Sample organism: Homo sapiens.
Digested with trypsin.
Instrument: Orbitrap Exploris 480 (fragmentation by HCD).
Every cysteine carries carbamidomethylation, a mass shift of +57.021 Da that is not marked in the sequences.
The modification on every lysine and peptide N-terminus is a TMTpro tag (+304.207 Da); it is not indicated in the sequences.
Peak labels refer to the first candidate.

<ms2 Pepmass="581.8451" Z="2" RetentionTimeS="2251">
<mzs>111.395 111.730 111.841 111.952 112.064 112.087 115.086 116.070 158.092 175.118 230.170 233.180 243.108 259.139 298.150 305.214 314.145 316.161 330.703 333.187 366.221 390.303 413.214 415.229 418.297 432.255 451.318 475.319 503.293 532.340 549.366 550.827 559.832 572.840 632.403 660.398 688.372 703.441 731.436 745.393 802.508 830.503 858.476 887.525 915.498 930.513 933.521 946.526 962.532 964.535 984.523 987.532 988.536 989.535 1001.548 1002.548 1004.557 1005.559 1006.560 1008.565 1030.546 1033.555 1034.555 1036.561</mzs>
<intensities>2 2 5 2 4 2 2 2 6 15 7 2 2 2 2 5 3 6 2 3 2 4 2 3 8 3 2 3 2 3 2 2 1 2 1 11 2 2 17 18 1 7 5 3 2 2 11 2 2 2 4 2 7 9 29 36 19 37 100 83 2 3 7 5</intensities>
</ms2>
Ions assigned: 175.118 y1, 333.187 y3, 432.255 y4, 503.293 y5, 688.372 y7, 745.393 y8, 418.297 b1, 475.319 b2, 532.340 b3, 660.398 b4, 731.436 b5, 830.503 b6, 887.525 b7, 158.092 y1-NH3, 259.139 y2-NH3, 316.161 y3-NH3, 415.229 y4-NH3, 390.303 a1, 632.403 a4, 703.441 a5, 802.508 a6, 572.840 precursor-H2O++, 243.108 internal GGQ, 314.145 internal GGQA, 112.087 imm. R-NH3, 305.214 intact tag
Likeliest peptide: LGGQAVGTR
ID confidence: 99%
Calculated mass: 1161.6791 Da | Precursor error: -2.9 ppm | Intensity explained: 25% | Backbone bonds with an ion: 8 of 8 | Source protein: Laminin subunit alpha-5 (LAMA5, O15230) | Position in protein: 2250-2258 | Species: Homo sapiens | Observed mass: 1161.676 Da